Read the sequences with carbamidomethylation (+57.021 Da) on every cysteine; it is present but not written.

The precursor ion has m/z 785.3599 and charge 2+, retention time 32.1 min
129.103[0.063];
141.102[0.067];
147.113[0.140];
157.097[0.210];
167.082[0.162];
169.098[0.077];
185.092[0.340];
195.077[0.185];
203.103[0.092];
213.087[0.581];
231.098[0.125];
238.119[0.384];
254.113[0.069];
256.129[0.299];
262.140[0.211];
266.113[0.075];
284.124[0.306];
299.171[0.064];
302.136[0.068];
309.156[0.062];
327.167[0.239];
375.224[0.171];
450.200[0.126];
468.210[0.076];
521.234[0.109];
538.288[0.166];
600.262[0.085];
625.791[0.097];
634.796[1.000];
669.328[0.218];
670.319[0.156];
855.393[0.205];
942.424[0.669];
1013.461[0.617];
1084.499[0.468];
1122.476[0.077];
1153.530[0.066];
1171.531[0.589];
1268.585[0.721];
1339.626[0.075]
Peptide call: ETAPSAASADMYLDK, 99%
Mods: none
Mass error: +1.5 ppm
Cleavages seen: 12 of 14
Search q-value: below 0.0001
From protein: Glutathione hydrolase proenzyme (ggt, A0A6L9JMZ4)
Location: 99-113
Organism: Photorhabdus laumondii
Observed mass: 1568.705 Da
Peaks accounted for:
129.103  y1-H2O
141.102  internal AP-CO
147.113  y1
157.097  internal PS-CO
167.082  internal PS-H2O
169.098  internal AP
185.092  internal PS
203.103  a2
213.087  b2-H2O
231.098  b2
238.119  internal APS-H2O
256.129  internal APS
262.140  y2
284.124  b3-H2O
302.136  b3
327.167  internal APSA
375.224  y3
468.210  b5-H2O
538.288  y4
625.791  y12-H2O 2+
634.796  y12 2+
669.328  y5
670.319  y13 2+
855.393  y7
942.424  y8
1013.461  y9
1084.499  y10
1153.530  y11-H2O
1171.531  y11
1268.585  y12
1339.626  y13

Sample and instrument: This sample is of Photorhabdus laumondii origin. Proteolysis was carried out with trypsin. MS instrument: Q Exactive.